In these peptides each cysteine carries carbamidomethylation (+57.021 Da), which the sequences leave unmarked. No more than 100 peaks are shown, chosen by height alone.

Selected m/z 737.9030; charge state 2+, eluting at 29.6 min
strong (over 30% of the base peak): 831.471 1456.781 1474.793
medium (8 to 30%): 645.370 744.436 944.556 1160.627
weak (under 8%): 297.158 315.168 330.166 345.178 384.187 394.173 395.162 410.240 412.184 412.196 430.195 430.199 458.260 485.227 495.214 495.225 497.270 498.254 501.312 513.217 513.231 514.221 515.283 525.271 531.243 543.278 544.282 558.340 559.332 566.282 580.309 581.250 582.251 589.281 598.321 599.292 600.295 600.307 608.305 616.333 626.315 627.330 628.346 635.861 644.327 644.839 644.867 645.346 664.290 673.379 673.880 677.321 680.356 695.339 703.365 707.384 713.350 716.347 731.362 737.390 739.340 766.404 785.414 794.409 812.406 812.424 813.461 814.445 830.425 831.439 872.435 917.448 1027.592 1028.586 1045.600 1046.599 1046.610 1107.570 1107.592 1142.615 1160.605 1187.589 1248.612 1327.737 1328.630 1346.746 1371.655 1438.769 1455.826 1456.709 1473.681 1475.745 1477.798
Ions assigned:
501.312  y(4)
558.340  y(5)
645.370  y(6)
744.436  y(7)
831.471  y(8)
944.556  y(9)
1045.600  y(10)
1160.627  y(11)
644.867  y(12)^2
673.379  y(13)^2
315.168  b(3)
430.195  b(4)
531.243  b(5)
644.327  b(6)
731.362  b(7)
830.425  b(8)
1187.589  b(12)
628.346  y(6)-NH3
813.461  y(8)-H2O
814.445  y(8)-NH3
1027.592  y(10)-H2O
1142.615  y(11)-H2O
635.861  y(12)-H2O^2
1327.737  y(13)-H2O
297.158  b(3)-H2O
412.184  b(4)-H2O
513.231  b(5)-H2O
626.315  b(6)-H2O
713.350  b(7)-H2O
812.424  b(8)-H2O
616.333  a(6)
703.365  a(7)
1474.793  p
330.166  internal DTI
345.178  internal KDT
458.260  internal KDTI
673.880  y(13)^2 13C
1046.599  y(10) 13C
1046.610  y(10) 13C
Proposed sequence: EGKDTISVSGNVLR (99%)
Modified residues: none | Chemical formula: C61H107N19O23 | Monoisotopic mass: 1473.7787 Da | Explained intensity: 75% | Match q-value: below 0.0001 | Neutral mass: 1473.791 Da | Residues whose order the peaks leave open: N11-V12, L13-R14

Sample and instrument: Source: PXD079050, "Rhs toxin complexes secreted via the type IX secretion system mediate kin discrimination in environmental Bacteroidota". Sample origin: Chryseobacterium nematophagum. Experimental condition: material: culture supernatant (secreted proteins); time: overnight culture; extract: TCA precipitation. The peptides result from digestion with trypsin. MS instrument: timsTOF HT.